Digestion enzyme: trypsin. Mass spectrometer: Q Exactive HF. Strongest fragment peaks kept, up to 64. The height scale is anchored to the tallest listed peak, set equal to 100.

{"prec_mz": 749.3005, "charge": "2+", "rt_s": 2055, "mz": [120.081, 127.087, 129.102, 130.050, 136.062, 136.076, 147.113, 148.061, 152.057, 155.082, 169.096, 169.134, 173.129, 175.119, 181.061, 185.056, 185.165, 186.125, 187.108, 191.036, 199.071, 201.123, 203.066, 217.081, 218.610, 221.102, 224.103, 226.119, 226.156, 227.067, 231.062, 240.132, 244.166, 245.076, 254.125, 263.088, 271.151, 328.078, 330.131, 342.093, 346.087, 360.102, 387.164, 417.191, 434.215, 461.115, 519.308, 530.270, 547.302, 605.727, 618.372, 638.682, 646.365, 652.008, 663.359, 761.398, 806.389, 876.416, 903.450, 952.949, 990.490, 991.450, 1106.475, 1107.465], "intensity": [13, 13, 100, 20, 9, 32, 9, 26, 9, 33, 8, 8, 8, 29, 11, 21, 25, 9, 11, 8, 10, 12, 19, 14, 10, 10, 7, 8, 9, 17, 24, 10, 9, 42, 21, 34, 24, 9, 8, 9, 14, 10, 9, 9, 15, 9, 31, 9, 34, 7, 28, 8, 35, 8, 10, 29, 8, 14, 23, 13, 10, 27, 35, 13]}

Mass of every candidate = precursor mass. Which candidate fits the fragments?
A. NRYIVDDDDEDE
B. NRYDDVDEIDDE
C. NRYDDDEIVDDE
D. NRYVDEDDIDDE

Which one? A, NRYIVDDDDEDE.

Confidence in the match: 99%
Annotated peaks: 148.061: y1, 263.088: y2, 271.151: b2, 434.215: b3, 547.302: b4, 646.365: b5, 761.398: b6, 876.416: b7, 991.450: b8, 1106.475: b9, 130.050: y1-18, 245.076: y2-18, 254.125: b2-17, 417.191: b3-17, 530.270: b4-17, 519.308: a4, 618.372: a5, 330.131: int(VDD), 342.093: int(DDE-18), 346.087: int(DDD), 360.102: int(DDE), 461.115: int(DDDD), 136.076: imm. Y